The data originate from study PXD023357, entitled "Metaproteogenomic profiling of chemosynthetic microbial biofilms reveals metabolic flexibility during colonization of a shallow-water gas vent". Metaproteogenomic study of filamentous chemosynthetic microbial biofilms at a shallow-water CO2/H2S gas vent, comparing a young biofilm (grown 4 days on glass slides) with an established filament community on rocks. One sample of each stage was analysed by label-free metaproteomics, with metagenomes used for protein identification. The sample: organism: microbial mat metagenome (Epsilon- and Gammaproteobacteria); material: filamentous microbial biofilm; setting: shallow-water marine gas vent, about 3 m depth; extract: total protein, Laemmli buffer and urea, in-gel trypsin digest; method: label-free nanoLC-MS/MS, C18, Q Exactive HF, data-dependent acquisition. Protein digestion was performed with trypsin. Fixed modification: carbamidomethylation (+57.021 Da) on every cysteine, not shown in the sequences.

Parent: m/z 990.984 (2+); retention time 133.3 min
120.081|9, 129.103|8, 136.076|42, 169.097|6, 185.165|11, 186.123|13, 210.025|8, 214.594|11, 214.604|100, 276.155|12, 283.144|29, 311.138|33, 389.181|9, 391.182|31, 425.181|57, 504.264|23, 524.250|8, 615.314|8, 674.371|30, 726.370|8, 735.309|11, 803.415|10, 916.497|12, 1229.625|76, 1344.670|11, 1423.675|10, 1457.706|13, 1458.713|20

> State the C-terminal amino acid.
K (lysine).

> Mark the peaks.
m/z 276.16: y2
m/z 391.18: y3
m/z 674.37: y6
m/z 803.42: y7
m/z 916.50: y8
m/z 1229.63: y11
m/z 615.31: y11^2
m/z 1457.71: y13
m/z 311.14: b2
m/z 425.18: b3
m/z 524.25: b4
m/z 129.10: y1-H2O
m/z 735.31: b6-NH3
m/z 283.14: a2
m/z 120.08: F immonium
m/z 136.08: Y immonium
m/z 1458.71: y13 M+1

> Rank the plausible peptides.
YFNVNNPSEIEALVDEK [near certain, 98%]